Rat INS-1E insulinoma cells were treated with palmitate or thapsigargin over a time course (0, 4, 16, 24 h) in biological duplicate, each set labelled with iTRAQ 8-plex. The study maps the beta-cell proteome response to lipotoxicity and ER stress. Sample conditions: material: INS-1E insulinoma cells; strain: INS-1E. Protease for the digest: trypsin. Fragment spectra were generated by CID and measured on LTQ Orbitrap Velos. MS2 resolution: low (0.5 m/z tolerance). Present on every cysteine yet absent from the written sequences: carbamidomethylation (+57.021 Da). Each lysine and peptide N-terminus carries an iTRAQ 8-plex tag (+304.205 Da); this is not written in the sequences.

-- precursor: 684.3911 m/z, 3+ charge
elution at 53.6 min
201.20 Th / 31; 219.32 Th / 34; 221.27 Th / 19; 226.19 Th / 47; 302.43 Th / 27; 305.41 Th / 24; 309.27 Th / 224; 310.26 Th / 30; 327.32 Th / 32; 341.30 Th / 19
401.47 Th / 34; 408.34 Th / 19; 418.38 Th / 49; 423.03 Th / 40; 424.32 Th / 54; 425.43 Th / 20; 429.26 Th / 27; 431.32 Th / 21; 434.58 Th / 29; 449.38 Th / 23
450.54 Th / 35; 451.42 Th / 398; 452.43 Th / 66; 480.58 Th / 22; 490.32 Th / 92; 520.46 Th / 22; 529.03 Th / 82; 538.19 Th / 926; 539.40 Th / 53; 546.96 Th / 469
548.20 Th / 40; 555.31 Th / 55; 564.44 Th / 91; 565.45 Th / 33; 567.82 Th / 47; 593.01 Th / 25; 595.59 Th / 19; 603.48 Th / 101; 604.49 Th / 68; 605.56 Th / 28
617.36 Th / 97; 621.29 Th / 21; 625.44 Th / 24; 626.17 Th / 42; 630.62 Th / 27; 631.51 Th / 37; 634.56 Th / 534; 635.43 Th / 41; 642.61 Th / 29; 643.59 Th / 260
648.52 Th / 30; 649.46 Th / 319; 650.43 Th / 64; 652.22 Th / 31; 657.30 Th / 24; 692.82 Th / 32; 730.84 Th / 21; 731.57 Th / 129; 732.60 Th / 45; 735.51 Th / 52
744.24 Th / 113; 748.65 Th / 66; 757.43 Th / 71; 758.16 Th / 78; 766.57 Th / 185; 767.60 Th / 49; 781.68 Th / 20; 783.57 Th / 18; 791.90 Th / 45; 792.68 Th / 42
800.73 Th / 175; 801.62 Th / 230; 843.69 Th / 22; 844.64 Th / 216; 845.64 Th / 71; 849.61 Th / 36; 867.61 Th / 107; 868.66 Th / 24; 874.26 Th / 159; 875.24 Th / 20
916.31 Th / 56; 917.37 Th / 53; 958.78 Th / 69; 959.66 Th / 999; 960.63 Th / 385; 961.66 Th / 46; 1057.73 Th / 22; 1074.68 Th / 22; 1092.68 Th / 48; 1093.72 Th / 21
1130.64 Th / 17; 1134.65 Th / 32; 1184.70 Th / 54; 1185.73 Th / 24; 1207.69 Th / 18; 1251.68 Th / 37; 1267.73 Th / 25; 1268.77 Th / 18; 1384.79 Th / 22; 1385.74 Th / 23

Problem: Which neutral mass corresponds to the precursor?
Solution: The neutral mass is 2050.151 Da, from (m/z − 1.00728) × 3.

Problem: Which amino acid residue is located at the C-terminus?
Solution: K (lysine).

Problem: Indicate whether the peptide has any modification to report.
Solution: None to report.

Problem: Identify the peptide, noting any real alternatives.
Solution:
  GQIQLDPQTVESK, 99%

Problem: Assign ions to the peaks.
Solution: y1 = 451.42, y1 M+1 = 452.43, b2 = 490.32, b7 2+ = 529.03, y7-H2O 2+ or y2 = 538.19, y7 2+ = 546.96, b8 2+ = 593.01, b3 = 603.48, b9-H2O 2+ = 634.56, b9 2+ = 643.59, y3-H2O = 649.46, b4 = 731.57, b4 M+1 = 732.60, y4 = 766.57, y4 M+1 = 767.60, y11 2+ = 781.68, b12 2+ = 800.73, b5 = 844.64, y5-H2O = 849.61, y5 = 867.61, y5 M+1 = 868.66, b6 = 959.66, b6 M+1 = 960.63, y7 = 1092.68, y7 M+1 = 1093.72, b8 = 1184.70, b8 M+1 = 1185.73, y8 = 1207.69, b10 = 1384.79, b10 M+1 = 1385.74

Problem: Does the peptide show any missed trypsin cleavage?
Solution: Count: 0.

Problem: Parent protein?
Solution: Active breakpoint cluster region-related protein (Abr, A0A0G2JTR4, Rattus norvegicus), residues 594 to 606.

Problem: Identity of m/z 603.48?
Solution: At m/z 603.48 the ion is b3, which denotes the first 3 residues (GQI), charge 1+.

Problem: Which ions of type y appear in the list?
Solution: y1, y4, y5, y7, y8 and y11.